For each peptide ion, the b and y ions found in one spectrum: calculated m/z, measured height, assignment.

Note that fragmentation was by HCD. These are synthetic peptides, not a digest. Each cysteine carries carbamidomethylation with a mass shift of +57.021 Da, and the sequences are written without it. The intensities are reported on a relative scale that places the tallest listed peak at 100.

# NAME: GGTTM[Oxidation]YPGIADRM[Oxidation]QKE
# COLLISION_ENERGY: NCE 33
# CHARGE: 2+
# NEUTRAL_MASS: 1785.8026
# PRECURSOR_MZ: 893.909
MZ,Rel. Int.,annotation
216.098,8,b3
276.155,12,y2
317.146,6,b4
404.214,1,y3
464.181,16,b5
532.264,3,y9^2
551.249,3,y4
580.790,23,y10^2
627.244,10,b6
662.322,10,y11^2
707.350,14,y5
735.839,5,y12^2
786.363,5,y13^2
822.377,8,y6
836.887,3,y14^2
893.415,22,y7
894.403,22,b9
1006.499,4,y8
1063.520,12,y9
1160.573,100,y10
1323.636,17,y11
1470.672,3,y12
END

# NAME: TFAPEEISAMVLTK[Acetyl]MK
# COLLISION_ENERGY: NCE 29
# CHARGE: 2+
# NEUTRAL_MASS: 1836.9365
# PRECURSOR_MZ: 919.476
MZ,Rel. Int.,annotation
147.113,5,y1
249.123,41,b2
278.153,5,y2
320.160,17,b3
448.259,8,y3
549.307,22,y4
662.391,25,y5
711.373,6,y12^2
759.899,84,y13^2
761.459,25,y6
795.417,26,y14^2
892.499,32,y7
963.537,26,y8
1050.569,100,y9
1163.653,46,y10
1292.695,24,y11
1421.738,7,y12
1518.791,49,y13
END

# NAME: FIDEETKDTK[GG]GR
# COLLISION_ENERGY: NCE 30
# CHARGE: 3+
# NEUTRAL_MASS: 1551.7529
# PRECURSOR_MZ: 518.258
MZ,Rel. Int.,annotation
232.140,2,y2
261.160,5,b2
376.187,1,b3
409.728,2,y6^2
460.251,8,y7^2
474.278,1,y3
524.773,5,y8^2
575.326,4,y4
589.294,12,y9^2
646.807,100,y10^2
690.353,11,y5
703.350,23,y11^2
818.448,4,y6
919.496,3,y7
1048.538,1,y8
END

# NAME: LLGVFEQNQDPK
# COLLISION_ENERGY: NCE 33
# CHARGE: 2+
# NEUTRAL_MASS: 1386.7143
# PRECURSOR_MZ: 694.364
MZ,Rel. Int.,annotation
147.113,5,y1
227.175,67,b2
244.166,97,y2
284.197,84,b3
359.193,9,y3
383.265,9,b4
487.251,7,y4
503.235,8,y8^2
530.334,1,b5
601.294,20,y5
637.822,2,y11^2
729.353,26,y6
858.395,37,y7
1005.464,100,y8
1104.532,10,y9
1144.563,7,b10
1161.553,71,y10
1274.638,4,y11
END

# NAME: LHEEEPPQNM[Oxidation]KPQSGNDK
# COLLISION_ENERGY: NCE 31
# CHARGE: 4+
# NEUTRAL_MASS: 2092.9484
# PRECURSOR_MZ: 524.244
MZ,Rel. Int.,annotation
147.113,12,y1
251.150,29,b2
262.140,6,y2
319.643,4,b5^2
368.169,15,b6^2
373.177,7,y7^2
380.193,16,b3
416.695,4,b7^2
433.204,7,y4
437.225,7,y8^2
453.882,14,y12^3
480.725,3,b8^2
486.233,36,y13^3
509.235,23,b4
510.743,12,y9^2
520.236,14,y5
567.764,51,y10^2
615.276,3,y16^3
631.793,18,y11^2
638.278,100,b5
680.320,52,y12^2
728.846,6,y13^2
735.331,26,b6
745.348,54,y7
832.384,3,b7
873.442,8,y8
1134.521,2,y10
END

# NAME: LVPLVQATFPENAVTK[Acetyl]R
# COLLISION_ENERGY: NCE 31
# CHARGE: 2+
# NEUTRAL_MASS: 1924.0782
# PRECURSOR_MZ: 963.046
MZ,Rel. Int.,annotation
175.119,6,y1
213.160,6,b2
310.213,29,b3
345.224,1,y2
423.297,10,b4
446.272,5,y3
522.365,4,b5
545.341,4,y4
616.378,3,y5
650.424,1,b6
730.421,6,y6
856.970,17,y15^2
956.516,100,y8
1103.584,39,y9
1204.632,50,y10
1275.669,42,y11
1403.728,41,y12
1502.796,14,y13
1712.933,5,y15
END

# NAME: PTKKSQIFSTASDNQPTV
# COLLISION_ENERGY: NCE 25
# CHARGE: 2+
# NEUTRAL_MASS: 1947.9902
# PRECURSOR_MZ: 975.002
MZ,Rel. Int.,annotation
199.108,16,b2
219.134,6,y2
316.187,96,y3
327.203,5,b3
444.245,6,y4
455.298,6,b4
558.288,9,y5
670.388,8,b6
753.383,7,b14^2
760.347,8,y7
783.472,25,b7
817.413,100,b15^2
831.384,6,y8
865.939,15,b16^2
875.952,6,y16^2
916.463,26,b17^2
926.476,3,y17^2
930.541,22,b8
932.432,6,y9
1017.573,8,b9
1019.464,9,y10
1118.620,8,b10
1166.532,8,y11
1189.658,10,b11
1276.690,5,b12
1391.717,15,b13
1505.759,5,b14
1633.818,31,b15
END

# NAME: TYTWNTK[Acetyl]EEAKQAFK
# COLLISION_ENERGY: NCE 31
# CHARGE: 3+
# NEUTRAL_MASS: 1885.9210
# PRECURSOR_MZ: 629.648
MZ,Rel. Int.,annotation
147.113,19,y1
265.118,57,b2
294.181,16,y2
365.218,13,y3
366.166,5,b3
493.277,12,y4
560.803,7,y9^2
611.327,31,y10^2
621.372,5,y5
668.349,67,y11^2
692.409,16,y6
761.388,52,y12^2
811.912,100,y13^2
821.452,15,y7
893.444,4,y14^2
950.494,31,y8
1120.600,13,y9
1221.647,21,y10
1335.690,21,y11
END

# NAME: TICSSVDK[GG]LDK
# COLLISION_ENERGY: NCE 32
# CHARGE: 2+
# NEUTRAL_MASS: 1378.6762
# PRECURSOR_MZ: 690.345
MZ,Rel. Int.,annotation
147.113,11,y1
215.139,24,b2
262.140,13,y2
375.170,7,b3
375.224,7,y3
583.280,23,y9^2
617.362,18,y4
732.389,30,y5
831.457,21,y6
918.489,46,y7
1005.521,69,y8
1165.552,100,y9
END

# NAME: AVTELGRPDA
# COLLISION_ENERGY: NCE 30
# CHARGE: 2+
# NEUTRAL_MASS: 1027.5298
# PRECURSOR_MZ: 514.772
MZ,Rel. Int.,annotation
171.113,51,b2
272.160,16,b3
302.135,19,y3
314.674,3,y6^2
379.196,2,y7^2
401.203,10,b4
429.719,19,y8^2
458.236,5,y4
470.248,13,b9^2
514.287,7,b5
515.257,100,y5
628.341,100,y6
727.410,9,b7
757.384,40,y7
858.432,100,y8
END

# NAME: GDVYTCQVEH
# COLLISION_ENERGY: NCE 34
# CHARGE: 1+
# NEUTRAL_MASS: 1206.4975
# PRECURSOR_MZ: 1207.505
MZ,Rel. Int.,annotation
156.077,100,y1
272.124,61,b3
285.119,43,y2
384.188,36,y3
435.187,23,b4
512.246,15,y4
536.235,43,b5
672.277,31,y5
696.266,17,b6
773.325,19,y6
824.324,14,b7
923.393,9,b8
936.388,9,y7
1035.456,7,y8
END